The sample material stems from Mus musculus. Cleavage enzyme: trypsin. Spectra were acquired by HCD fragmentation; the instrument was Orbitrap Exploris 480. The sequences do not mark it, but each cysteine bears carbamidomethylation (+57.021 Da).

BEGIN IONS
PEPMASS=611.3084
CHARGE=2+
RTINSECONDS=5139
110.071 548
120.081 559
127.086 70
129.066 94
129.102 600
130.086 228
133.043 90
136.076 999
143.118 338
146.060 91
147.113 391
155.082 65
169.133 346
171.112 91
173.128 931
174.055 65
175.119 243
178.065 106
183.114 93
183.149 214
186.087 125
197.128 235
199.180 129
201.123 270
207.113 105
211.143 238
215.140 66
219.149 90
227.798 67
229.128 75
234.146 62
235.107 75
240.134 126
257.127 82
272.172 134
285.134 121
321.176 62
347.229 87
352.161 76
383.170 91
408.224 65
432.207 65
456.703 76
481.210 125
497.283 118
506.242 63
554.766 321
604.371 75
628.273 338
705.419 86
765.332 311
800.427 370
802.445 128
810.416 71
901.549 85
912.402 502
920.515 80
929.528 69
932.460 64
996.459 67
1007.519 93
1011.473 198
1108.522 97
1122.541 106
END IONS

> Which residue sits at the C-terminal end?
It is lysine (K).

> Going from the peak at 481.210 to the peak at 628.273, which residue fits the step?
Here the gap is 147.063, a match for phenylalanine (F) with its residue mass of 147.068.

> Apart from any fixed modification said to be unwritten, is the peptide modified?
None to report.

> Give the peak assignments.
147.113 = y1 +K; 234.146 = y2 +S; 321.176 = y3 +S; 481.210 = y4 +C; 628.273 = y5 +F; 765.332 = y6 +H; 383.170 = y6^2+; 912.402 = y7 +F; 456.703 = y7^2+; 1011.473 = y8 +V; 506.242 = y8^2+; 1108.522 = y9 +P; 554.766 = y9^2+; 211.143 = b2 +LP; 129.102 = y1-H2O; 130.086 = y1-NH3; 183.149 = a2; 110.071 = Imm-H; 120.081 = Imm-F; 133.043 = Imm-C(cam)

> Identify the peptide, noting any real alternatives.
{"LPVFHFCSSK": "99%"}

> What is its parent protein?
Schlafen family member 9 (Slfn9, B1ARD6), residues 276 to 285; number of other genes with the same peptide: 6.

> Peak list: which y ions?
y1, y2, y3, y4, y5, y6, y7, y8 and y9.

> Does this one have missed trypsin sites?
Zero.